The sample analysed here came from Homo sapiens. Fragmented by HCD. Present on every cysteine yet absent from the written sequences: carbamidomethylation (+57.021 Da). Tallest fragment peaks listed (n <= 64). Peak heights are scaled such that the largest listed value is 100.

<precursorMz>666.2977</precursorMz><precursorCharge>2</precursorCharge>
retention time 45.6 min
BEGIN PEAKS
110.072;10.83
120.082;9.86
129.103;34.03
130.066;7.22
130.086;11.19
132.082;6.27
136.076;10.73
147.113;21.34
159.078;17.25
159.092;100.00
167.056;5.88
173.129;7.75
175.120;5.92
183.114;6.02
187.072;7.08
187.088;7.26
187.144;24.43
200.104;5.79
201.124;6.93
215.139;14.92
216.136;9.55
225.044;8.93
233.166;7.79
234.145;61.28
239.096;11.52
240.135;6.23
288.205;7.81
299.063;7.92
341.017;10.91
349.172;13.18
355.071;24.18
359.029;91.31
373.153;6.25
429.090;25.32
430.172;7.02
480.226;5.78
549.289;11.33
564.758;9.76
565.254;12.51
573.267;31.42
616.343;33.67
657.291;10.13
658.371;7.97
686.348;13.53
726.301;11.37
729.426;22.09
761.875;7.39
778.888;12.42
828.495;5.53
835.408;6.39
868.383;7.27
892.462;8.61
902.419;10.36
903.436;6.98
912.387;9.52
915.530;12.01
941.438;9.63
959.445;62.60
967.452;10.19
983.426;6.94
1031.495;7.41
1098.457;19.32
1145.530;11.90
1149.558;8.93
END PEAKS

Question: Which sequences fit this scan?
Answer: DAWGSEHTVDSK
Conf.: 0.99

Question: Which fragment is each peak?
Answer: H immonium at 110.072; y1-H2O at 129.103; y1-NH3 at 130.086; y1 at 147.113; a2 at 159.078; W immonium at 159.092; internal TV-CO at 173.129; internal TV-H2O at 183.114; b2 at 187.072; internal TV at 201.124; y2-H2O at 216.136; y2 at 234.145; y3 at 349.172; b3 at 373.153; b4 at 430.172; y9^2 at 480.226; y5 at 549.289; y10-NH3^2 at 564.758; y10^2 at 573.267; precursor-H2O^2 at 657.291; y6 at 686.348; y8 at 902.419; y9-H2O at 941.438; y9 at 959.445; b9 at 983.426; b10 at 1098.457; y10 at 1145.530